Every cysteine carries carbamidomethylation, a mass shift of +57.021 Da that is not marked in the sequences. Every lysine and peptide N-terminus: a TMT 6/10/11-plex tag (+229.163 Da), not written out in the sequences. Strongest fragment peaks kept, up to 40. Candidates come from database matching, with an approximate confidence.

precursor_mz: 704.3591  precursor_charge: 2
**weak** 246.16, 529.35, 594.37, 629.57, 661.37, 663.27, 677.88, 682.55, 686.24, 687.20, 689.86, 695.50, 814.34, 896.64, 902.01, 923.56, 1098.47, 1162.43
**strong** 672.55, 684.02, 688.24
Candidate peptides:
#1 LGEQM[+15.9949]TQEAR - 60%
Measured neutral mass: 1406.704 Da
Annotated peaks: 246.16 = y2; 529.35 = b3; 1162.43 = b8; 695.50 = precursor-H2O²⁺

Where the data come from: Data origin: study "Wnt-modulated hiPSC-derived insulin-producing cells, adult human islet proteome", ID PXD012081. Organism: Homo sapiens. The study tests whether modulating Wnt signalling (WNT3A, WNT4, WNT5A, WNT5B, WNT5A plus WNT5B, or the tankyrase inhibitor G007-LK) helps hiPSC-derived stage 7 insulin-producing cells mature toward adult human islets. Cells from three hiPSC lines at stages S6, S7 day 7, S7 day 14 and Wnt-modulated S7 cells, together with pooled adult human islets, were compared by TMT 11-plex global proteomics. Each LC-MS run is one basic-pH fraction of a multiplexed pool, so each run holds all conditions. Recorded for this sample: run type: fraction series; material: hiPSC-derived pancreatic endocrine cells and adult pancreatic islets (mixed in TMT pool); extract: basic pH reversed-phase peptide fraction. Protein digestion was performed with trypsin. Measured on Orbitrap Fusion (CID). Low-resolution MS/MS; allow 0.5 m/z on fragment masses.